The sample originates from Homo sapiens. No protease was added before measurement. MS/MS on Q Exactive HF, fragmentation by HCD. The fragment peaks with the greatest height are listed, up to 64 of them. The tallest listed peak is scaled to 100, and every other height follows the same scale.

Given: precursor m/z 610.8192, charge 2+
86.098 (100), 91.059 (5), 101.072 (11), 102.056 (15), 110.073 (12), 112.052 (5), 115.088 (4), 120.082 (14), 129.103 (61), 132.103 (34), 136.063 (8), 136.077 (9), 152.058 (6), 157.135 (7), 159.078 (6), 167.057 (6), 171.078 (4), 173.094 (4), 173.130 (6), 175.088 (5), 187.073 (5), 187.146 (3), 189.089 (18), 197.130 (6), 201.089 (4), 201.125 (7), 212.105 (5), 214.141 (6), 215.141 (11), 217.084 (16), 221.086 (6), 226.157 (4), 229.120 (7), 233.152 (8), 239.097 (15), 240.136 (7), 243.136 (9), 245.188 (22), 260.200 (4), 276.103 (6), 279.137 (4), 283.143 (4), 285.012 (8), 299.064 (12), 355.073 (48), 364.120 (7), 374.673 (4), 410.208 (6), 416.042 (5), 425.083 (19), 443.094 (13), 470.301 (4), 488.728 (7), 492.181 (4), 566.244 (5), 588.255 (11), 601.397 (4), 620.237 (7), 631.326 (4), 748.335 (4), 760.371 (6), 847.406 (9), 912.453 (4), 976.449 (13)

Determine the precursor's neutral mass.
The m/z less the proton mass (1.00728), all multiplied by 2, is 1219.624 Da.

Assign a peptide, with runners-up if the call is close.
  SEM(ox)QQKVELL: 0.99

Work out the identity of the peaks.
imm. L/I	86.098
imm. Q	101.072
imm. E	102.056
y1	132.103
a2	189.089
b2	217.084
y2	245.188
b3	364.120
b6^2	374.673
KVEL internal	470.301
b8^2	488.728
b4	492.181
y5	601.397
b5	620.237
b6	748.335
b7	847.406
b8-CH4SO	912.453
b8	976.449